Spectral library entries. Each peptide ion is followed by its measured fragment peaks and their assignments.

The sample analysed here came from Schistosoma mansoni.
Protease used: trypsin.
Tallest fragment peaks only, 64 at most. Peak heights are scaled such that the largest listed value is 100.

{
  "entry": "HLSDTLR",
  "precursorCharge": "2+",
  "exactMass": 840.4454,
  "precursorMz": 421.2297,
  "mass": [65.329,65.331,70.066,72.081,86.097,110.072,112.087,129.102,138.066,158.093,175.119,178.134,198.447,206.129,223.155,234.124,243.135,245.124,251.150,326.171,340.517,344.182,362.182,403.230,462.267,547.284,573.298,591.309,686.385,704.394,841.452],
  "h": [2,4,2,3,4,100,2,1,7,3,8,6,3,3,43,1,2,6,28,1,1,1,7,1,17,1,8,51,2,38,12],
  "label": ["","","","","immonium L/I","immonium H","immonium R-NH3","","","y1-NH3","y1","","","","a2","","","","b2","","","y6-NH3²⁺","","","","","y5-H2O","y5","y6-H2O","y6","precursor"]
}
ID confidence: probable

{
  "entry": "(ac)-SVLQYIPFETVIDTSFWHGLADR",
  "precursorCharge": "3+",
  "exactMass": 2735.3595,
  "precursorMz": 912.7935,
  "mass": [193.623,195.815,201.123,208.683,211.108,217.134,229.118,242.150,245.129,264.133,287.182,292.129,314.208,331.653,341.218,342.202,343.579,355.948,361.183,374.172,393.779,393.815,405.214,428.364,457.209,470.262,475.219,531.289,556.276,560.806,574.287,597.118,633.324,668.347,760.953,785.721,854.431,920.638,1062.077,1088.521,1189.569,1304.597,1305.610,1306.597,1336.920,1417.686,1472.463,1574.996,1575.235,1618.794,1990.935,2271.056],
  "h": [3,3,5,3,52,25,49,26,19,4,4,6,10,4,14,73,6,5,4,26,18,30,5,6,18,23,23,29,22,5,8,5,21,31,6,6,11,6,8,14,64,26,49,18,8,100,7,27,98,10,11,11],
  "label": ["","","a2","","b2-H2O","int PF-CO","b2","int LQ","int PF","int QY-CO","","int QY","a3","","int VLQ","b3","","","y3","int PFE","","","int LQY","","","b4","int PFET","y5","","","int PFETV","","b5","y6","","","y7","","","y9","y10","y11","","","","y12","","","","","",""]
}
ID confidence: confident

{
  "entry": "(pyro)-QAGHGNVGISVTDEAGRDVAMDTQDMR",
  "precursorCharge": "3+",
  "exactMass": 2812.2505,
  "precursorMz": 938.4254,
  "mass": [195.085,198.151,198.162,200.225,204.087,238.278,289.133,303.503,306.159,339.167,349.162,355.947,360.306,372.167,377.157,402.477,402.551,406.184,413.344,434.179,444.282,503.201,520.229,528.847,529.490,548.221,601.282,619.295,647.289,650.293,704.310,765.322,789.400,817.397,887.417,896.349,904.426,967.396,985.480,1066.468,1075.475,1076.455,1098.646,1101.529,1133.526,1161.483,1163.488,1181.497,1191.545,1219.051,1219.569,1289.544,1348.596,1517.684,1594.700,1609.885,1691.714,1788.825,1861.814,2130.939,2166.966,2266.045,2278.540,2813.254],
  "h": [2,5,2,1,5,1,3,1,100,1,44,1,1,1,35,2,1,3,1,22,3,2,7,1,1,58,2,15,38,40,22,2,3,15,3,2,2,10,2,16,2,3,2,2,2,2,2,3,3,7,17,8,5,7,6,5,11,4,17,6,26,8,3,11],
  "label": ["","","","","","","y2-NH3","","y2","","a4","","","","b4","","","a5","","b5","","","a6","","","b6","b13-H2O²⁺","a7","b7","y5","b8","y6","a9","b9","","","b10","y8","b11-H2O","y9","y20-NH3²⁺","","","","y21²⁺","","y10-H2O","y10","","y23²⁺","b13","","","","y14","","y15-H2O","","","","y20","y21","","precursor"]
}
ID confidence: confident

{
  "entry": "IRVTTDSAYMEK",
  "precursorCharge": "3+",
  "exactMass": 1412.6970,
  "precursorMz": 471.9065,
  "mass": [101.071,102.055,104.053,110.072,119.050,129.102,131.081,136.076,145.097,147.113,155.081,157.061,159.076,159.092,173.092,173.129,175.071,181.098,198.422,199.145,201.123,207.113,219.113,233.095,234.146,235.108,240.134,253.166,258.145,259.165,261.091,267.116,270.192,276.156,295.111,322.140,329.231,341.267,369.262,407.195,424.155,442.314,452.299,527.331,553.346,570.260,571.358,573.300,584.292,614.400,617.317,641.296,660.329,686.383,699.314,728.329,755.404,770.350,773.417,798.448,816.453,826.443,843.350,844.452],
  "h": [5,9,13,17,6,37,14,96,20,41,8,5,6,7,8,8,5,7,14,15,12,8,14,4,10,9,14,39,43,26,11,20,22,40,13,9,5,6,9,53,10,4,21,12,16,91,12,10,8,6,5,37,5,100,15,35,34,21,27,4,7,4,15,11],
  "label": ["","immonium E","immonium M","","","y1-H2O","int SA-CO","immonium Y","","y1","","","int SA","","","int VT-CO","","","","","int VT","int AY-CO","","int ME-CO","","int AY","","b2-NH3","y2-H2O","","int ME","int YM-CO","b2","y2","int YM","int SAY","","a3","b3","y3","int YME","","b4-H2O","","b5-H2O","y4","b5","","","","","y5","","b6","","y6","b7-H2O","","b7","","a8","b8-H2O","y7","b8"]
}
ID confidence: confident

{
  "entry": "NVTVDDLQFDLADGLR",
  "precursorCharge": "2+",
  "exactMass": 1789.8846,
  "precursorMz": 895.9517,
  "mass": [127.086,129.103,141.102,158.092,169.097,173.128,175.119,183.113,186.124,197.092,201.123,214.118,223.108,229.119,242.149,256.129,280.130,282.181,288.203,297.156,298.140,315.166,316.151,318.130,330.130,344.145,345.224,395.425,395.465,396.223,413.166,431.176,443.224,460.251,472.202,526.255,529.259,531.288,540.231,544.262,626.274,644.373,739.358,759.398,793.420,906.467,1003.159,1016.509,1017.500,1034.527,1086.579,1147.610,1245.607,1262.636,1294.068,1298.668,1353.542,1360.646,1377.665,1476.732,1554.793,1577.784,1581.722,1581.969],
  "h": [6,1,10,3,9,18,14,3,72,5,16,39,2,2,2,1,6,5,1,47,6,15,6,2,3,2,82,2,3,11,2,9,2,9,2,2,2,13,4,2,2,49,2,33,2,68,2,7,18,59,2,48,2,41,2,3,2,10,100,51,12,57,10,4],
  "label": ["","","","y1-NH3","","int VT-CO","y1","int VT-H2O","a2","b2-NH3","int VT","b2","","int DL","int LQ","","","","y2","b3-H2O","b3-NH3","b3","int TVD","","int VDD","int DDL","y3","","","b4-H2O","","int TVDD","y4-NH3","y4","int DDLQ","","b5","y5","","","b6-H2O","y6","b7-H2O","y7","","y8","","y9-H2O","y9-NH3","y9","","y10","y11-NH3","y11","","","","y12-NH3","y12","y13","","y14","",""]
}
ID confidence: confident